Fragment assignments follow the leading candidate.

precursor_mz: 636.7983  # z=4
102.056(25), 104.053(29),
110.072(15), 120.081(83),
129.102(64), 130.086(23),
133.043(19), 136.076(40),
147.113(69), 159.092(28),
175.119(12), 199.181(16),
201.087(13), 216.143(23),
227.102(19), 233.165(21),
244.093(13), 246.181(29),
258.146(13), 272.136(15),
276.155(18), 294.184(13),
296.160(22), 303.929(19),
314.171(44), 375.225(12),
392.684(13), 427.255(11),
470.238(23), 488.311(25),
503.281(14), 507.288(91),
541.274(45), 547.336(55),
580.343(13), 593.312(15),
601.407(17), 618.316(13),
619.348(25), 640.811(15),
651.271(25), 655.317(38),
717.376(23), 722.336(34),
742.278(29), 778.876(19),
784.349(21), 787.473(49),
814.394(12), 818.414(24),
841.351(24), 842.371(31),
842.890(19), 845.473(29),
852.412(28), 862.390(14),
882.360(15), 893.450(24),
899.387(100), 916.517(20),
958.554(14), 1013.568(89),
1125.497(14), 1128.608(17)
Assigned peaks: 147.113: y1; 593.312: y4; 893.450: y7; 640.811: y10 2+; 722.336: y11 2+; 778.876: y12 2+; 852.412: y13 2+; 742.278: b6; 841.351: b7; 129.102: y1-H2O; 130.086: y1-NH3; 818.414: y6-H2O; 102.056: imm E; 110.072: imm H; 120.081: imm F; 133.043: imm C(cam); 136.076: imm Y; 159.092: imm W
What it could be:
1. HVTEDC[Carbamidomethyl]VFIYC[Carbamidomethyl]QVGDKPYWK	0.90
Molecular formula: C116H166N28O33S2 | Error: +1.1 ppm | Backbone bonds with an ion: 8 of 19 | Source protein: Thioredoxin domain-containing protein 17 (Txndc17, Q9CQM5) | Residues: 59-78 | Protein's organism: Mus musculus

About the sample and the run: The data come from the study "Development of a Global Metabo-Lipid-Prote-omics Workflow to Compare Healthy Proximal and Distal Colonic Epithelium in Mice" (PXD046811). Biological source: Mus musculus. The sample: genotype: wild type; health: healthy. Proteins were subjected to digestion with trypsin. Run on Q Exactive HF-X, fragmented with HCD.